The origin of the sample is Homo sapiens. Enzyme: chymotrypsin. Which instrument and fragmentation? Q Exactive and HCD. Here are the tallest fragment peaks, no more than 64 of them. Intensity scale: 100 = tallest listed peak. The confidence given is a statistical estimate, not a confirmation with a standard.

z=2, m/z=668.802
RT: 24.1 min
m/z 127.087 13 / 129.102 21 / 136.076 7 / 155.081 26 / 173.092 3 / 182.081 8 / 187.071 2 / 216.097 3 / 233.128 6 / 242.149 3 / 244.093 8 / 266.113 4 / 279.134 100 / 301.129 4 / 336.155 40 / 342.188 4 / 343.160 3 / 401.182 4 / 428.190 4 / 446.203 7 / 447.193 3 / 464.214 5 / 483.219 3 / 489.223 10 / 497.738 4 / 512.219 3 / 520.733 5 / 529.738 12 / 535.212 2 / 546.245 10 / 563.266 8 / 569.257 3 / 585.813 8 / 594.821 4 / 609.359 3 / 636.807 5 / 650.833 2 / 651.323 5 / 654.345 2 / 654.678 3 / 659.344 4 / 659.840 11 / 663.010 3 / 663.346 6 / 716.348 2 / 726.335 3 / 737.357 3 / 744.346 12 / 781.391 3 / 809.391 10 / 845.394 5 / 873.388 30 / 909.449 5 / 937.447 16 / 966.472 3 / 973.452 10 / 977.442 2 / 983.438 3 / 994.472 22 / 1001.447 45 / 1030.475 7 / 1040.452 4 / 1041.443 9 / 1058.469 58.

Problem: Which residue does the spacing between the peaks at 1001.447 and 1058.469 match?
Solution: The spacing of 57.022 matches glycine (G), whose residue mass is 57.021.

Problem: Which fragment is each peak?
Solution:
m/z 182.081: y1
m/z 279.134: y2
m/z 336.155: y3
m/z 464.214: y4
m/z 342.188: b3
m/z 489.223: b4
m/z 546.245: b5
m/z 744.346: b7
m/z 873.388: b8
m/z 1001.447: b9
m/z 1058.469: b10
m/z 529.738: b10++
m/z 446.203: y4-H2O
m/z 726.335: b7-H2O
m/z 809.391: b8-CH4SO
m/z 428.190: b8-H2O++
m/z 937.447: b9-CH4SO
m/z 983.438: b9-H2O
m/z 994.472: b10-CH4SO
m/z 1040.452: b10-H2O
m/z 1041.443: b10-NH3
m/z 520.733: b10-H2O++
m/z 569.257: b11-H2O++
m/z 716.348: a7
m/z 845.394: a8
m/z 973.452: a9
m/z 1030.475: a10
m/z 127.087: int. GP-CO
m/z 155.081: int. GP
m/z 136.076: Y immonium

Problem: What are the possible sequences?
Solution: RGQM(ox)GPTEQGPY
How sure: confident, 99%

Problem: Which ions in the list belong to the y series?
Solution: y1, y2, y3 and y4.

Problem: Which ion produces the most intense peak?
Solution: The ion at m/z 279.134 is y2, corresponding to the last 2 residues (PY), charge 1+.